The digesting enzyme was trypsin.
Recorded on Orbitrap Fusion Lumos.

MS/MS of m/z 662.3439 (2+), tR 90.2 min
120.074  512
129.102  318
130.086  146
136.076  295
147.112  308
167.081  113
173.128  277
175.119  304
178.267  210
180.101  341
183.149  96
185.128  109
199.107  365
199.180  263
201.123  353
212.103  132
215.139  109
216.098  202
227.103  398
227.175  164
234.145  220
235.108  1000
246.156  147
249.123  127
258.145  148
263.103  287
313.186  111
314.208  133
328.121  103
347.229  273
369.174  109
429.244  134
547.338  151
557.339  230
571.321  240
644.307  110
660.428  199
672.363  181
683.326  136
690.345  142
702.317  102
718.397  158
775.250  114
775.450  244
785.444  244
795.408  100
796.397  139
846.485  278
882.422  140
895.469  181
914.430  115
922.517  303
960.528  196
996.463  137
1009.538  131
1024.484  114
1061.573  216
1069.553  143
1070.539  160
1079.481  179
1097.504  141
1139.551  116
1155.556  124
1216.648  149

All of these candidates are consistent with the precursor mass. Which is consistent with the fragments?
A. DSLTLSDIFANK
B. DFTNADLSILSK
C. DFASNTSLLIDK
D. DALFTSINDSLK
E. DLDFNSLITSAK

Option B: DFTNADLSILSK.

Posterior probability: 99%
Fragment ions:
235.108  a2
129.102  y1-H2O
147.112  y1
263.103  b2
846.485  y8
347.229  y3
775.450  y7
234.145  y2
1061.573  y10
660.428  y6
960.528  y9
547.338  y5
130.086  y1-NH3
314.208  internal LSI